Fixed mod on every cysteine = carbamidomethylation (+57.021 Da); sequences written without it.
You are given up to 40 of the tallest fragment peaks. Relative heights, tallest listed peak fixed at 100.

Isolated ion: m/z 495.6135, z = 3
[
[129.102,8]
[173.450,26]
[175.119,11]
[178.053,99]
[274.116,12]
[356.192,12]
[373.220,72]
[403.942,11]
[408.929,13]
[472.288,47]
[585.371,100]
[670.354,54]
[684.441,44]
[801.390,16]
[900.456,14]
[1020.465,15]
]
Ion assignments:
y5	585.371
y3	373.220
b6	670.354
y4	472.288
y6	684.441
b7	801.390
b8	900.456
y3-NH3	356.192
y1	175.119
Matches:
1) KDNIQAMVIVPTR (confidence 0.99)
Modifications: none; Elemental formula: C64H113N19O19S; Precursor error: +0.4 ppm; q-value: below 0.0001; Residues the ladder does not order: K1-A6, P11-T12

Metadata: In terms of species, the sample is from Homo sapiens. Recorded for this sample: strain: HepG2; material: cell lysate; extract: anti-Flag pull-down; time: 24 h after adenovirus. Protein digestion was performed with trypsin. The mass spectrometer used was Orbitrap Fusion, with HCD as the fragmentation method.